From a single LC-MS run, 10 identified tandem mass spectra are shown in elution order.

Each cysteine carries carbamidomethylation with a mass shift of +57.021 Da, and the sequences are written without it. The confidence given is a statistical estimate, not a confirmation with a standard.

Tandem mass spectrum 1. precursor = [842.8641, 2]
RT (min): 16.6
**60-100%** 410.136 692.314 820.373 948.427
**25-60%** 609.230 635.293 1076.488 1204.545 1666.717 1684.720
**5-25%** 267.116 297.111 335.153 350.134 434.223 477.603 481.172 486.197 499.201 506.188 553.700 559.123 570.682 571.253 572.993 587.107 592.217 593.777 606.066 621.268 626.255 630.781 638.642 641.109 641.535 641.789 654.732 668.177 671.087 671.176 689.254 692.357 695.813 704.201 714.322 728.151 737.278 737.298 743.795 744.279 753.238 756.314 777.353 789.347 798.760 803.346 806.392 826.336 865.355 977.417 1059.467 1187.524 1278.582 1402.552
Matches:
1. MYDAQQQQGSNVCR 0.99
Assignments:
y2	335.153
y3	434.223
y5	635.293
y6	692.314
y7	820.373
y8	948.427
y9	1076.488
y10	1204.545
y12++	695.813
y13++	777.353
b3	410.136
b4	481.172
b5	609.230
b6	737.298
b7	865.355
y7-NH3	803.346
y9-NH3	1059.467
y10-NH3	1187.524
y10-H2O++	593.777
b5-NH3	592.217
a2	267.116
p	1684.720
int(YDA)	350.134

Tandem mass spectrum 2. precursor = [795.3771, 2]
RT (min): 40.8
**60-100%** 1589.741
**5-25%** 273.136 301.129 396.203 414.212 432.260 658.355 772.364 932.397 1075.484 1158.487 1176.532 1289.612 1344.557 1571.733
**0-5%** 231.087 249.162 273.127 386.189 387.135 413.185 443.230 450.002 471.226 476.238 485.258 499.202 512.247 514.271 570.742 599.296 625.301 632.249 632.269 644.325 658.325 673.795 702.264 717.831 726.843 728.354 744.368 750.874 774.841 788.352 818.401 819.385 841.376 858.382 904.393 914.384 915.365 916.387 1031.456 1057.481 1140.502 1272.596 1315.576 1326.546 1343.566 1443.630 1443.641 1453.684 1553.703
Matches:
1. HYLTQECPEWVK 0.99
Assignments:
y3	432.260
y5	658.355
y8	1075.484
y9	1176.532
y10	1289.612
y11++	726.843
b2	301.129
b3	414.212
b6	772.364
b7	932.397
b9	1158.487
b10	1344.557
b11	1443.641
y8-H2O	1057.481
y10-NH3	1272.596
y11-H2O++	717.831
b3-H2O	396.203
b5-H2O	625.301
b7-H2O	914.384
b7-NH3	915.365
b9-H2O++	570.742
b10-H2O	1326.546
a2	273.136
a6	744.368
a7	904.393
p	1589.741
int(ECP)	387.135
int(PEWV)	512.247

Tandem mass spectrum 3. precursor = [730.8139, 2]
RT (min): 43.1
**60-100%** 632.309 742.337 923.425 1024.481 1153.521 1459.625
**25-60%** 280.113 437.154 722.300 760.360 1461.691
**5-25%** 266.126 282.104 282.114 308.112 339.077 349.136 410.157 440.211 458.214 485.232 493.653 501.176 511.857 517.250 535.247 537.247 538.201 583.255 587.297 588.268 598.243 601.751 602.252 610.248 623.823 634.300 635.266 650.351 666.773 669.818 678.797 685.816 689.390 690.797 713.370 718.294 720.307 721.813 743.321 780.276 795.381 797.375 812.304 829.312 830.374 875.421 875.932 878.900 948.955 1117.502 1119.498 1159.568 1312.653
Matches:
1. CFETYQPCDIK 0.99
Assignments:
y4	535.247
y5	632.309
y6	760.360
y7	923.425
y8	1024.481
y9	1153.521
b2	308.112
b3	437.154
b4	538.201
b6	829.312
y4-H2O	517.250
b6-NH3	812.304
a2	280.113
p-H2O++	721.813
p-NH3++	722.300
int(QPCD)	501.176

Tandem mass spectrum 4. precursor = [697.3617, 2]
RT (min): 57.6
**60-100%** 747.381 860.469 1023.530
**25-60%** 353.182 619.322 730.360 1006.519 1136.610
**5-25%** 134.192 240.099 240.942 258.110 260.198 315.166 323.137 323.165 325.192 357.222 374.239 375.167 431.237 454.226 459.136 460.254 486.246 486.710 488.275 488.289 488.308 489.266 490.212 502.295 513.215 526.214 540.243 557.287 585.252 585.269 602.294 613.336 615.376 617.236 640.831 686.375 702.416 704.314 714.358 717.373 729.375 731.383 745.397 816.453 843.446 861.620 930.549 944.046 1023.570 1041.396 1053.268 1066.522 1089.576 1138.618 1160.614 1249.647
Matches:
1. EQLYLQMNNLK 0.99
Assignments:
y2	260.198
y3	374.239
y4	488.289
y5	619.322
y6	747.381
y7	860.469
y8	1023.530
y9	1136.610
b2	258.110
y5-NH3	602.294
y6-NH3	730.360
y7-NH3	843.446
y8-NH3	1006.519
b2-H2O	240.099
b3-H2O	353.182
Apparently also in the isolation window: SFACINSLNLQK [z=2] - y6 702.416, y7 816.453, y9 1089.576, y10 1160.614

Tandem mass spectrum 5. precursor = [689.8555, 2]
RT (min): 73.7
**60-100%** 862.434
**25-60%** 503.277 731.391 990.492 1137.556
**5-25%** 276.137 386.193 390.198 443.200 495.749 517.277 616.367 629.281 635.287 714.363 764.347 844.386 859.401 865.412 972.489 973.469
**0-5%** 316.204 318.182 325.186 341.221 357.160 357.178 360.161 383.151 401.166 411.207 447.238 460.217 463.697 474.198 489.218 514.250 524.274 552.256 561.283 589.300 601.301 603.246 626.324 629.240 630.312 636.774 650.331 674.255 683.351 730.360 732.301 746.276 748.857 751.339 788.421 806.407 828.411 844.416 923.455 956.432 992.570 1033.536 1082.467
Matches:
1. AGIFQMDIINEK 0.99
Assignments:
y3	390.198
y4	503.277
y5	616.367
y6	731.391
y7	862.434
y8	990.492
y8++	495.749
y9	1137.556
b5	517.277
y6-NH3	714.363
y7-H2O	844.416
y8-NH3	973.469
b6-H2O	630.312
b8-NH3	859.401
b9-NH3	972.489
int(GIF)	318.182
int(IIN)	341.221
int(INE)	357.178
int(MDI)	360.161

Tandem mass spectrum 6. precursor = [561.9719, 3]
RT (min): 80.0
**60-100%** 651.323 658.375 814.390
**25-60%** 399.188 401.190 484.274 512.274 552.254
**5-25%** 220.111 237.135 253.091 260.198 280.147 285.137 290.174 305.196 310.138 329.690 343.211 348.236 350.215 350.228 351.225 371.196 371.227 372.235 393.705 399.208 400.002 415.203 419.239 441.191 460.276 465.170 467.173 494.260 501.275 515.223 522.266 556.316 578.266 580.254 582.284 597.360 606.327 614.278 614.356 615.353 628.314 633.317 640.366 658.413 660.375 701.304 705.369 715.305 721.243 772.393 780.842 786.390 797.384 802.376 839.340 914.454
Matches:
1. VHLWDYVIPTAEIK 0.99
Assignments:
y2	260.198
y4	460.276
y6	658.375
y6++	329.690
b2	237.135
b3	350.215
b5	651.323
b6	814.390
y3-H2O	371.227
y6-H2O	640.366
b5-H2O	633.317
a6	786.390
int(PTAE)	399.188
int(PTAEI)	512.274
int(HLWD)	552.254

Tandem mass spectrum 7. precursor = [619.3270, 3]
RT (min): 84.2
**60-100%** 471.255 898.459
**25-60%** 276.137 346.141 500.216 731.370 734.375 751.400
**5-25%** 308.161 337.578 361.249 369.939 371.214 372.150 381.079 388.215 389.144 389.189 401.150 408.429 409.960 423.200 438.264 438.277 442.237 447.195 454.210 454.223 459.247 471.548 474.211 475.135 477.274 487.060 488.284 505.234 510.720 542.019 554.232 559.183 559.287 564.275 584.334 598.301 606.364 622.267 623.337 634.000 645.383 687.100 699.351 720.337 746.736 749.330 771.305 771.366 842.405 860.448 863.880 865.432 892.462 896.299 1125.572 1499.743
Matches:
1. TLQQIM(ox)QVFQFDTIK 0.99
Assignments:
y3	361.249
y5	623.337
y6	751.400
y7	898.459
y9	1125.572
b4	471.255
b5	584.334
b6	731.370
y4-NH3	459.247
y6-NH3	734.375
b4-NH3	454.223
b7-NH3	842.405
int(FQF)	423.200

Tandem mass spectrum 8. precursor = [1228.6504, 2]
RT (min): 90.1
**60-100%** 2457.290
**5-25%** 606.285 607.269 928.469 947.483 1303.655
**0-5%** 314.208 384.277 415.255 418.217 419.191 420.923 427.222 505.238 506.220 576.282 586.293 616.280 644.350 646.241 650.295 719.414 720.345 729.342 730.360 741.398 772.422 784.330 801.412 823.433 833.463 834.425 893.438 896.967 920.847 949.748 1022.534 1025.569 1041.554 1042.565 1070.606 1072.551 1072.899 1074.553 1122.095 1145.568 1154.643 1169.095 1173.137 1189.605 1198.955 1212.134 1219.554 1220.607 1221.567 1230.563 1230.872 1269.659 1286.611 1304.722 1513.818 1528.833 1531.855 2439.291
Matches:
1. TIVTQEQQILDLQNLITSNER 0.90
Assignments:
y4	505.238
y5	606.285
y9	1074.553
y13	1528.833
b3	314.208
b4	415.255
b8	928.469
b9	1041.554
b10	1154.643
b11	1269.659

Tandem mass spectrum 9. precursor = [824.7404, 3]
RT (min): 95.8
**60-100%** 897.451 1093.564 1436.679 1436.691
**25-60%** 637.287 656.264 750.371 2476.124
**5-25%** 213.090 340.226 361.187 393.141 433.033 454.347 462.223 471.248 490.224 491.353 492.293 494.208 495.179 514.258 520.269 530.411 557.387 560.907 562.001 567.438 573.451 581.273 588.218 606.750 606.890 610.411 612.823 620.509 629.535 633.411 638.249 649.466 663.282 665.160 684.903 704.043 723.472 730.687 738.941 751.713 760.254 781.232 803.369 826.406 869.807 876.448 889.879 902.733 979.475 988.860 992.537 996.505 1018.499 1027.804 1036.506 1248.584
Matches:
1. AVYYNNTPIPDMPVFLFEGER 0.90
Assignments:
y3	361.187
y4	490.224
y5	637.287
y6	750.371
y7	897.451
y8	996.505
y9	1093.564
y12	1436.691
b9	1036.506
b11	1248.584
y8-NH3	979.475
b9-H2O	1018.499

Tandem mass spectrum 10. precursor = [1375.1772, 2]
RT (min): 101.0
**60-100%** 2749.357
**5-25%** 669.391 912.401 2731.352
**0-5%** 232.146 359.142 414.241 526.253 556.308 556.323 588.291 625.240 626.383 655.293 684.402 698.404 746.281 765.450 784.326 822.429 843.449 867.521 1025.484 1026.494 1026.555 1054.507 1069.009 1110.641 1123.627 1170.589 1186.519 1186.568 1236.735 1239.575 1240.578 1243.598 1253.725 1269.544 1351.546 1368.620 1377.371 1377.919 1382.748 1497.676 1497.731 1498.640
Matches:
1. VSNIAAILDELLEEDVIQEETYDK 0.90
Assignments:
y4	526.253
y5	655.293
y6	784.326
y7	912.401
y8	1025.484
y10	1239.575
y11	1368.620
y12	1497.676
b4	414.241
b6	556.308
b7	669.391
b10	1026.555
b8-NH3	765.450
p	2749.357

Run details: Protein cleavage by trypsin. Data acquired on timsTOF Pro.